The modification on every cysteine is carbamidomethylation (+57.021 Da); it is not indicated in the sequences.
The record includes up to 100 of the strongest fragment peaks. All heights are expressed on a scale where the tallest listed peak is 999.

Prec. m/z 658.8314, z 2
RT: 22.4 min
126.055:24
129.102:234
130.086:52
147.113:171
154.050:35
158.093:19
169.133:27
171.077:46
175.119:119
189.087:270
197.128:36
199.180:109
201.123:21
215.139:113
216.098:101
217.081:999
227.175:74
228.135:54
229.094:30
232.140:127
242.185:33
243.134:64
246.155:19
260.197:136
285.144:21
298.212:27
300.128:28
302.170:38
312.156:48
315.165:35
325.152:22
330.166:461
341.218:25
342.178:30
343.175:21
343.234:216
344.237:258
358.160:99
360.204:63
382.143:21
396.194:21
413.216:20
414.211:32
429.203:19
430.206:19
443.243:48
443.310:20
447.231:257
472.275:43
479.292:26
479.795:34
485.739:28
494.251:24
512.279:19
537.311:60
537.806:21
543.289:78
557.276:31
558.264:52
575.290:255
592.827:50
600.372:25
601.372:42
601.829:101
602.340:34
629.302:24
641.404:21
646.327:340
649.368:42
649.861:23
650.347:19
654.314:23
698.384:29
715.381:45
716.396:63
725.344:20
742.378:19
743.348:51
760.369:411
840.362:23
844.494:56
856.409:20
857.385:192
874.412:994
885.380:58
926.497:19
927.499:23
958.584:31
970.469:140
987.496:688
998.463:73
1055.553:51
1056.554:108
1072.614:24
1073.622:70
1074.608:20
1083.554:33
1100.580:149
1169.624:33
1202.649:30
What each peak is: 175.12 = y(1) | 232.14 = y(2) | 447.23 = y(4) | 575.29 = y(5) | 646.33 = y(6) | 760.37 = y(7) | 874.41 = y(8) | 987.50 = y(9) | 494.25 = y(9)(2+) | 1100.58 = y(10) | 217.08 = b(2) | 330.17 = b(3) | 742.38 = b(7) | 158.09 = y(1)-NH3 | 343.18 = y(3)-NH3 | 430.21 = y(4)-NH3 | 557.28 = y(5)-H2O | 558.26 = y(5)-NH3 | 629.30 = y(6)-NH3 | 743.35 = y(7)-NH3 | 856.41 = y(8)-H2O | 857.39 = y(8)-NH3 | 970.47 = y(9)-NH3 | 485.74 = y(9)-NH3(2+) | 1083.55 = y(10)-NH3 | 312.16 = b(3)-H2O | 654.31 = b(6)-NH3 | 725.34 = b(7)-NH3 | 189.09 = a(2) | 302.17 = a(3) | 199.18 = internal-IL-CO | 215.14 = internal-EI-CO | 216.10 = internal-QS | 227.18 = internal-IL | 228.14 = internal-LN | 229.09 = internal-NN | 243.13 = internal-EI | 300.13 = internal-NNA | 341.22 = internal-ILN | 342.18 = internal-LNN | 413.22 = internal-LNNA
Match: SEILNNAQSQGR
Assignment confidence: almost certain
Alternative assignments: none found
Mods: none; Theoretical neutral mass: 1315.6480 Da; Mass error: +0.2 ppm; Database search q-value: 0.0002

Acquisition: Sample conditions: organism: Metallosphaera javensis and Candidatus Micrarchaeota ARM-1; material: whole cells; treatment: co-culture with symbiont ARM-1. Enzyme used for proteolysis: trypsin. Recorded with HCD fragmentation (instrument: Orbitrap Exploris 480).